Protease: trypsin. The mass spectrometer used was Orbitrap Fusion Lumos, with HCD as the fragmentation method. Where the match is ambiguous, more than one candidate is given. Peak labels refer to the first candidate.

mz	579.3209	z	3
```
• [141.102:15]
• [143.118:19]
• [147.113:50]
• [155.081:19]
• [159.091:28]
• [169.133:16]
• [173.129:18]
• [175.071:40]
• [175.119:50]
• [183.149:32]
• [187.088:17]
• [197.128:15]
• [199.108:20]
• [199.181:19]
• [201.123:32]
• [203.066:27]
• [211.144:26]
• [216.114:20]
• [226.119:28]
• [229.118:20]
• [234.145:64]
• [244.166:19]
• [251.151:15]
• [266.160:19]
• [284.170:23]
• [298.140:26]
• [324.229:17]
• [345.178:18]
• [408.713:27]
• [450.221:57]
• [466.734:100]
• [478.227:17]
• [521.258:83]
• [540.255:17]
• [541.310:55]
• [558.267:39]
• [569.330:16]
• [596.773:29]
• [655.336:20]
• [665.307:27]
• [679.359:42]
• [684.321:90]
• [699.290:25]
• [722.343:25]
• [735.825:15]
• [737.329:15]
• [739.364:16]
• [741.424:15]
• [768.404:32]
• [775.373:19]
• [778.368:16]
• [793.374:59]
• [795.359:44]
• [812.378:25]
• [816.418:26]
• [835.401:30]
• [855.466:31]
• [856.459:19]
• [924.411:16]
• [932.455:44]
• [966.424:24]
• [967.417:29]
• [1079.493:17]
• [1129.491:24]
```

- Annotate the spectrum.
  y1 +K = 147.113, y2 +H = 284.170, y5 +TGV = 541.310, y7 +TV = 741.424, y8 +N = 855.466, b4 = 558.267, b6 +PL = 768.404, y2-H2O = 266.160, b2-H2O = 226.119, b4-H2O = 540.255, imm(W) = 159.091

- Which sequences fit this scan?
  DKWQPLLNTVTGVHK (99%)

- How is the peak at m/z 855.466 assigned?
  The peak at m/z 855.466 comes from y8, that is, the last 8 residues (NTVTGVHK), charge 1+.

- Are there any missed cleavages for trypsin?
  1 skipped, after K2.

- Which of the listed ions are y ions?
  y1, y2, y5, y7 and y8.